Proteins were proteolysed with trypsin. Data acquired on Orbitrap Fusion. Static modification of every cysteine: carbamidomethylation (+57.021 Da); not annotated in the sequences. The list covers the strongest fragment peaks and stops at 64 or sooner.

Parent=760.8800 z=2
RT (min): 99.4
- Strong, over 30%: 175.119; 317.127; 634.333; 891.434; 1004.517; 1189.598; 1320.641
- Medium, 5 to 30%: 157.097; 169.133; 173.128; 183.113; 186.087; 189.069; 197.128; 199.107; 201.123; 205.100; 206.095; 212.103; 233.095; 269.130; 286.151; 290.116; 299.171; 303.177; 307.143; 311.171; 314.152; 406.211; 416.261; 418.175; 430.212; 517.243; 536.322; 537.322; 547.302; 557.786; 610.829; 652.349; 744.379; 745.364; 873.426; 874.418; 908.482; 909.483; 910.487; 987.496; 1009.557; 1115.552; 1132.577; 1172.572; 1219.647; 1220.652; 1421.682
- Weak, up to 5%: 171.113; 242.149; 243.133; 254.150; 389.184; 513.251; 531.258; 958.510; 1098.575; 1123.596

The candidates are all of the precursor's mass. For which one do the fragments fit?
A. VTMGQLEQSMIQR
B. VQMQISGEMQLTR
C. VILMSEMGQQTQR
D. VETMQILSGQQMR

Result: A, VTMGQLEQSMIQR. Count of matched b and y ions: 14 for A, 4 for B, 3 for C and 2 for D.

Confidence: very strong
Peak labels: 173.128 a_2, 175.119 y_1, 183.113 b_2-H2O, 186.087 int GQ, 189.069 int MG, 201.123 b_2, 205.100 int TM-CO, 233.095 int TM, 242.149 int QL, 243.133 int LE, 286.151 y_2-NH3, 290.116 int TMG, 299.171 int GQL, 303.177 y_2, 314.152 b_3-H2O, 317.127 int MGQ, 389.184 b_4, 416.261 y_3, 418.175 int TMGQ, 430.212 int MGQL, 517.243 b_5, 547.302 y_4, 557.786 y_9-H2O++, 634.333 y_5, 744.379 y_6-H2O, 745.364 y_6-NH3, 873.426 y_7-H2O, 891.434 y_7, 987.496 y_8-NH3, 1004.517 y_8, 1115.552 y_9-NH3, 1132.577 y_9, 1172.572 y_10-NH3, 1189.598 y_10, 1320.641 y_11, 1421.682 y_12